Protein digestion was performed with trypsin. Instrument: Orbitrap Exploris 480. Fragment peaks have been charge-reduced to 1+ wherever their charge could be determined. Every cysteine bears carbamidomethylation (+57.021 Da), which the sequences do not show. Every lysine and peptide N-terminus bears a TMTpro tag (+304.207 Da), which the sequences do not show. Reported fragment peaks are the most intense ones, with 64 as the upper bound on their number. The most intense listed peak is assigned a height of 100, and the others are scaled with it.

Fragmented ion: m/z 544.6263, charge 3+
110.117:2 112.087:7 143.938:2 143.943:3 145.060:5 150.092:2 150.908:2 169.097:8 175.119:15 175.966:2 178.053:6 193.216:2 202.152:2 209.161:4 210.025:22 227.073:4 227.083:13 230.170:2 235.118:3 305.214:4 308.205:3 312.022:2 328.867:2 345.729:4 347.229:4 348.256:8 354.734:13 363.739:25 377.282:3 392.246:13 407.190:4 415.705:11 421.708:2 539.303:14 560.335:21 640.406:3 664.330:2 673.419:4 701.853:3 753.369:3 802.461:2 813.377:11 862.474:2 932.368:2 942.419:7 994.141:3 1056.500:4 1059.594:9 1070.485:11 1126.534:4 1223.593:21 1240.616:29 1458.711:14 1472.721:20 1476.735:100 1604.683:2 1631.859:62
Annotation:
* 112.087 = imm(R-NH3)
* 175.119 = y1
* 305.214 = intact tag
* 392.246 = b1
* 407.190 = y6-NH3++
* 415.705 = y6++
* 539.303 = y4-NH3
* 560.335 = b3
* 673.419 = b4
* 802.461 = b5
* 813.377 = y6-NH3
* 942.419 = y7-NH3
* 1126.534 = y9-NH3
* 1223.593 = y10-NH3
* 1240.616 = y10
* 1631.859 = p
Suggested sequence: SPALENCPQRR - firm
Chemical formula: C61[13C]7H115N21[15N]2O21S
Precursor error: +2.2 ppm
Bonds covered: 5 of 10
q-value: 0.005
Precursor neutral mass: 1630.857 Da